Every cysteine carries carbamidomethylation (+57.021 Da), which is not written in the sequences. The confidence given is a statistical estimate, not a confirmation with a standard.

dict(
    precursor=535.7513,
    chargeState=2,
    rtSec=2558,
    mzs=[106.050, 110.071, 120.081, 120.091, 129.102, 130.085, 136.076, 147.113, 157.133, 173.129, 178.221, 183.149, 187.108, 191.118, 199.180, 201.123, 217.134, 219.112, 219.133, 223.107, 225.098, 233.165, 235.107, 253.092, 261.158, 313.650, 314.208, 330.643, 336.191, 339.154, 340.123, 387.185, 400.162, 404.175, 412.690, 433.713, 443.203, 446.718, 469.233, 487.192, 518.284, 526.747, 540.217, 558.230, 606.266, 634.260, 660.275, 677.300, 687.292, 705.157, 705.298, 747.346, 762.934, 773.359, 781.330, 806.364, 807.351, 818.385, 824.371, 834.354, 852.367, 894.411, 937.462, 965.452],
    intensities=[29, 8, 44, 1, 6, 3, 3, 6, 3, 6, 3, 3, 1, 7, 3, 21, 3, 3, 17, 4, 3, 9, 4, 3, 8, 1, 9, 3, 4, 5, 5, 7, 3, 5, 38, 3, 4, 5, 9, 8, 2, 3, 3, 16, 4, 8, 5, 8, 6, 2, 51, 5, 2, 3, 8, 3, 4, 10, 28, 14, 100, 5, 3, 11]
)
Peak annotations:
- y1 +S, 106.050
- y2 +L, 219.133
- b2 +AF, 219.112
- b4 +SH, 443.203
- b5 +D, 558.230
- b6 +F, 705.298
- b7 +F, 852.367
- b8 +L, 965.452
- y2-18, 201.123
- y6-18, 747.346
- b5-18, 540.217
- b6-18, 687.292
- b7-18, 834.354
- a2, 191.118
- a6, 677.300
- a7, 824.371
- a8, 937.462
- precursor-18(2+), 526.747
- int. SH, 225.098
- int. FL-28, 233.165
- int. FS, 235.107
- int. HD, 253.092
- int. FL, 261.158
- int. SHD, 340.123
- int. HDF, 400.162
- int. FSHD, 487.192
- H immonium, 110.071
- F immonium, 120.081
ID: AFSHDFFLS
Estimated confidence: secure
PTMs: none
Calculated monoisotopic mass: 1069.4869 Da
Precursor mass error: +1.1 ppm
Intensity explained: 69%

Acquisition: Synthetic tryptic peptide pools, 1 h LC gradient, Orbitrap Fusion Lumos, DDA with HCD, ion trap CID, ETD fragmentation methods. How were the ions fragmented? By HCD. Material: synthetic peptides.